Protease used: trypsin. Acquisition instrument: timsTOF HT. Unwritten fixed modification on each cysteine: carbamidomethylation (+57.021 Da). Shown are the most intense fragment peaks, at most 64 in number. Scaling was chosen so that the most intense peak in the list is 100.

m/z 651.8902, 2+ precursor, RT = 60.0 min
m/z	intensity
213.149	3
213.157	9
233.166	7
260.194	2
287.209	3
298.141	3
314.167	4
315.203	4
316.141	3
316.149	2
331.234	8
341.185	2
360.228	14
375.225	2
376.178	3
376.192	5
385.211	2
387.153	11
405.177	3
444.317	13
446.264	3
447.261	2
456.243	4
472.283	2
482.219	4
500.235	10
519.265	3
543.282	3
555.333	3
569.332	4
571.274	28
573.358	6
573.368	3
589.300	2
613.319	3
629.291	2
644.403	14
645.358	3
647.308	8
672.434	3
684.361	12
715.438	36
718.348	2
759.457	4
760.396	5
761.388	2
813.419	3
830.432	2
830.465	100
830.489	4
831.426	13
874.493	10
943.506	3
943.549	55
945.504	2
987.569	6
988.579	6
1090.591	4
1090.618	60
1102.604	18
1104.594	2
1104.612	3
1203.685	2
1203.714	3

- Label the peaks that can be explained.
  260.19 is y2 +IK | 331.23 is y3 +A | 444.32 is y4 +L | 573.36 is y5 +E | 644.40 is y6 +A | 715.44 is y7 +A | 830.47 is y8 +D | 943.55 is y9 +I | 472.28 is y9++ | 1090.62 is y10 +F | 1203.69 is y11 +L | 213.16 is b2 +VL | 360.23 is b3 +F | 385.21 is int(AAEL) | 387.15 is int(DAAE)

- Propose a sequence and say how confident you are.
  VLFIDAAELAIK
Estimated confidence: 99%
Other contenders: none found
Likely also present: SLDLDSIIAEVK, charge 2, m/z 651.86; its peaks: 316.15 is b3 | 375.23 is y3 | 446.26 is y4 | 759.46 is y7 | 874.49 is y8 | 987.57 is y9 | 1102.60 is y10